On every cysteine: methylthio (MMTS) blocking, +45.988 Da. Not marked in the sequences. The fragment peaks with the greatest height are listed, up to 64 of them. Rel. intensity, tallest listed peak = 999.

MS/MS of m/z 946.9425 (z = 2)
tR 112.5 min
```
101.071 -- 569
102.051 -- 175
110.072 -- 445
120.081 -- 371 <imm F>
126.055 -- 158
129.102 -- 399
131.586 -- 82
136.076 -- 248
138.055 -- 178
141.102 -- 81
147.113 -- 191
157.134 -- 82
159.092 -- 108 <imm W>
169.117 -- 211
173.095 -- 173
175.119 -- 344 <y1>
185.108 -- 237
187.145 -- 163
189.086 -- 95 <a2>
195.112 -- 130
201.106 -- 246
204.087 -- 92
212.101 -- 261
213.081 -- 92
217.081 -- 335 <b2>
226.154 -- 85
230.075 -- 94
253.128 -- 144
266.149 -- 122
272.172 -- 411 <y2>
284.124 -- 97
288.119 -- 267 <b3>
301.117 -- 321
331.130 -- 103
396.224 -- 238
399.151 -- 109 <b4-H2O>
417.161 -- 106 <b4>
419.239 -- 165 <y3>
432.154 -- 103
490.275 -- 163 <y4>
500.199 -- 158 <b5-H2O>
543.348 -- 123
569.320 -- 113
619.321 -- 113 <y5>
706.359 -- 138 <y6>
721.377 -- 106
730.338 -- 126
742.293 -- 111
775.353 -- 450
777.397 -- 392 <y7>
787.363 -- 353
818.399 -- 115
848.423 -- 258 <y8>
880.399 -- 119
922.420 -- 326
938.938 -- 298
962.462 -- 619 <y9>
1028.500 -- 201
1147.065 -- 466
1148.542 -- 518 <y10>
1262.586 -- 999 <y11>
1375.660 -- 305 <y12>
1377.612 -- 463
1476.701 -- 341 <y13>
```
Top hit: SEAETLNWNAASEAFPR (prob. 99%)
Mods: none | Theoretical neutral mass: 1891.8701 Da | Intensity explained: 42% | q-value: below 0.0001 | Protein match: Tubulin-specific chaperone D (TBCD, Q5ZI87) | Observed mass: 1891.870 Da | Residues whose order the peaks leave open: S1-E2

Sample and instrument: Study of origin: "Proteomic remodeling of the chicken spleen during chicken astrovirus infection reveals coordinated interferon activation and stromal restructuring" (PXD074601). The sample was obtained from Gallus gallus. The sample: strain: specific-pathogen-free White Leghorn; material: spleen; time: 4 days post-infection. The protein sample was treated with trypsin for digestion. Spectrometer: Q Exactive.